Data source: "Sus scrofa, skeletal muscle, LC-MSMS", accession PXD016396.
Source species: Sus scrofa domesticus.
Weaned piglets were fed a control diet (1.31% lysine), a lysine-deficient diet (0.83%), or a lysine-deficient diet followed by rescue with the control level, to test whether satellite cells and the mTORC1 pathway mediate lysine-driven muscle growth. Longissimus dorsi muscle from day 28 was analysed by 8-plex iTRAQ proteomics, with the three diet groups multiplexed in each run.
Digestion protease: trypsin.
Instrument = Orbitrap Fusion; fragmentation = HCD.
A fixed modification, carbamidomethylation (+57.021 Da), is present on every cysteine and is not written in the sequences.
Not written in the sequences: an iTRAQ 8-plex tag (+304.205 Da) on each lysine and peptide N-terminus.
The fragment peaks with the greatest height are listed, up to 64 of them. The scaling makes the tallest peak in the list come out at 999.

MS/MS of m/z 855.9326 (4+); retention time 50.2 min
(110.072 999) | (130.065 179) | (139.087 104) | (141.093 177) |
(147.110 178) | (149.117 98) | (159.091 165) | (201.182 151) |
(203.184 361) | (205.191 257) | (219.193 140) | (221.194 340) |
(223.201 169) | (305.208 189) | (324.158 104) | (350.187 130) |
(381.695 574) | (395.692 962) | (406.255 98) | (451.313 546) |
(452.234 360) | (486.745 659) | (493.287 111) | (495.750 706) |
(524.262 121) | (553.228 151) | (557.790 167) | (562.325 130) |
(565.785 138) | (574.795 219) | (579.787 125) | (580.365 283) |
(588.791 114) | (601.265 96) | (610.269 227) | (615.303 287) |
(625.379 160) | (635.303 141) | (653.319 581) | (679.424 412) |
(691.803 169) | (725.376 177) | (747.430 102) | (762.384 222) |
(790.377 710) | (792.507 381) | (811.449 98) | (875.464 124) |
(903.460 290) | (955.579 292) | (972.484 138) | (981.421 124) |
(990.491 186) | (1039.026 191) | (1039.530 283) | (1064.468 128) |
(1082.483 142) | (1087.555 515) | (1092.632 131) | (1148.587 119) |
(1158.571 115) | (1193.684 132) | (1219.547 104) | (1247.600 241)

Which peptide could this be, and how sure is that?
TSCHISWAPPENDGGSQVTHYIVEK (0.99)

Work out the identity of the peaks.
451.31 y_1; 580.37 y_2; 679.42 y_3; 792.51 y_4; 955.58 y_5; 1092.63 y_6; 1193.68 y_7; 811.45 y_12^2+; 1039.03 y_16^2+; 1087.56 y_17^2+; 725.38 y_17^3+; 406.26 b_1; 493.29 b_2; 653.32 b_3; 790.38 b_4; 395.69 b_4^2+; 903.46 b_5; 452.23 b_5^2+; 990.49 b_6; 495.75 b_6^2+; 588.79 b_7^2+; 1247.60 b_8; 635.30 b_3-H2O; 972.48 b_6-H2O; 486.75 b_6-H2O^2+; 1158.57 b_7-H2O; 579.79 b_7-H2O^2+; 615.30 b_8-H2O^2+; 762.38 a_4; 875.46 a_5; 524.26 internal HISW; 110.07 immonium H; 159.09 immonium W; 1039.53 y_16^2+ isotope

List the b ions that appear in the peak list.
b1, b2, b3, b4, b5, b6, b7 and b8.